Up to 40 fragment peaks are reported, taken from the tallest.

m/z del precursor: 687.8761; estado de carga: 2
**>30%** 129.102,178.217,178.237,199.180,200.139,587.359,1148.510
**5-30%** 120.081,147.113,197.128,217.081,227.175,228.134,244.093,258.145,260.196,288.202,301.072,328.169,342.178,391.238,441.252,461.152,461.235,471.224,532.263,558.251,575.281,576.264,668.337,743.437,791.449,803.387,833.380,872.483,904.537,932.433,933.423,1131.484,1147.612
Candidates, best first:
#1 [+57.0215]-VANEIGFPVMIK	70%
Neutral mass: 1373.738 Da
Annotation: 120.081 [immonium F], 129.102 [a1], 147.113 [y1], 200.139 [a2], 228.134 [b2], 260.196 [y2], 328.169 [internal-PVM], 342.178 [b3], 391.238 [y3], 441.252 [internal-PVMI], 471.224 [b4], 587.359 [y5], 791.449 [y7], 904.537 [y8], 1147.612 [y10]

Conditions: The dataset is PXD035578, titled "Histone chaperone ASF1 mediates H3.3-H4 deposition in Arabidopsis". The biological source of the sample is Arabidopsis thaliana. Sample conditions: strain: Col-0; method: IP-MS, 140 min gradient, Orbitrap. Cleaved with trypsin. Tandem mass spectra were obtained by HCD.